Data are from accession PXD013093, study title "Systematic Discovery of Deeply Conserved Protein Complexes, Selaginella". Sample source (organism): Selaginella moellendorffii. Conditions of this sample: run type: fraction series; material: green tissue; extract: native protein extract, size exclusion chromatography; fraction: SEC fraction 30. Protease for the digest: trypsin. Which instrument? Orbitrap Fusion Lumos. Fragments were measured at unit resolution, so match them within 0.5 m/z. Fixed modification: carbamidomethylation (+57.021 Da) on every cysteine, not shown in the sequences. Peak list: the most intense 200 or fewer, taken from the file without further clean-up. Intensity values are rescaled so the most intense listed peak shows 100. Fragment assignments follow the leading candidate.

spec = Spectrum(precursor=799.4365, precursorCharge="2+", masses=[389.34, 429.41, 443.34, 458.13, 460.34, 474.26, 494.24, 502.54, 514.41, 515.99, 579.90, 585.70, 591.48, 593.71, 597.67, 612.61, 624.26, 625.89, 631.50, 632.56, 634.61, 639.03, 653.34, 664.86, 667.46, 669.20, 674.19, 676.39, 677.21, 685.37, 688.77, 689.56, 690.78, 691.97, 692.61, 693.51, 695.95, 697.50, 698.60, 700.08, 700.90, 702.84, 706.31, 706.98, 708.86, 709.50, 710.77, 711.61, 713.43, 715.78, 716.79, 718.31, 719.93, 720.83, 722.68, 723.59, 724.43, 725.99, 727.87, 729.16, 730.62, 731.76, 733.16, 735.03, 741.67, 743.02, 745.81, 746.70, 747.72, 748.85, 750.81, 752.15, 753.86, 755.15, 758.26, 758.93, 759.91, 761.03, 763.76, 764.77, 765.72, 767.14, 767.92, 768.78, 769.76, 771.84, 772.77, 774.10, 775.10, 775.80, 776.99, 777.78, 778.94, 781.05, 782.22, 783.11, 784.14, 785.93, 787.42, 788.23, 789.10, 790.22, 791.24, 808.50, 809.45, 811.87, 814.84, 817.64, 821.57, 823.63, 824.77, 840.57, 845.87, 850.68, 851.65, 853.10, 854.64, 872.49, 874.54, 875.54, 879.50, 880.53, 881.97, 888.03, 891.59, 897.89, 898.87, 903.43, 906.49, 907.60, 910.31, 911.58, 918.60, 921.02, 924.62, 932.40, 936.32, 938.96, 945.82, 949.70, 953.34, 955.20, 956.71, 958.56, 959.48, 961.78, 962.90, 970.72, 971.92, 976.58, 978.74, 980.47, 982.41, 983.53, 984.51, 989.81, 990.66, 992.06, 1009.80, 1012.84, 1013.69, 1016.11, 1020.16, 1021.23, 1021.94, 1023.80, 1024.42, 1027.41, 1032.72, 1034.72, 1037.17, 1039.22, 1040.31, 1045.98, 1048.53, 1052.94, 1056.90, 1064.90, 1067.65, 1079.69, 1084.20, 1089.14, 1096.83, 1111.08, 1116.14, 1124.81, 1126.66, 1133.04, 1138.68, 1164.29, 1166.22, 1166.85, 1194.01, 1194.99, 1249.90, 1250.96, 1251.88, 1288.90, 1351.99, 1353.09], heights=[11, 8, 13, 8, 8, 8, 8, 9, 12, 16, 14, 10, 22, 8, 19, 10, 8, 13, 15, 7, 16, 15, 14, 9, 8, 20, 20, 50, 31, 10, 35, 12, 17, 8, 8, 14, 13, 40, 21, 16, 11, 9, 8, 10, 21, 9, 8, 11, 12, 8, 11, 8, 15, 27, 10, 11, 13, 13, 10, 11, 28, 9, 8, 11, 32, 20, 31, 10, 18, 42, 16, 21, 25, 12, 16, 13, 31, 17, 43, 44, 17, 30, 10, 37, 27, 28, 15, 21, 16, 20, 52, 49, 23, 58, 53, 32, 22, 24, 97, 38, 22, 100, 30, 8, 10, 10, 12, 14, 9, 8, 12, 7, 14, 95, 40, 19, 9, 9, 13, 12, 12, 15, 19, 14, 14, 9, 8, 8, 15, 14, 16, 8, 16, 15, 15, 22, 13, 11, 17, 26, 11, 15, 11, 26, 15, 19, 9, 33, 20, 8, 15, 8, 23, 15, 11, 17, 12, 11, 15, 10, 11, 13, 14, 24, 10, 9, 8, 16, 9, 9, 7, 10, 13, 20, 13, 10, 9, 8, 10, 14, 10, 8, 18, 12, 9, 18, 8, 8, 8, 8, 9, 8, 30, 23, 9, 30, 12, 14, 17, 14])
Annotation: y5 591.48, y6 +T 692.61, y7 +A 763.76, y8 +S 850.68, y9 +V 949.70, y10 +F 1096.83, y11 +P 1194.01, y12 +G 1250.96, y13 +T 1351.99, b5 502.54, b13 1288.90, b6-H2O 631.50, b6-H2O isotope 632.56, y8 isotope 851.65, y11 isotope 1194.99, y12 isotope 1251.88, y13 isotope 1353.09
Rank 1: FVTGPFVSATPAIYK - 99%
PTMs: none | Monoisotopic mass: 1596.8552 Da | Precursor mass error: +2.0 ppm | Bonds covered: 10 of 14 | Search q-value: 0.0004 | Measured neutral mass: 1596.858 Da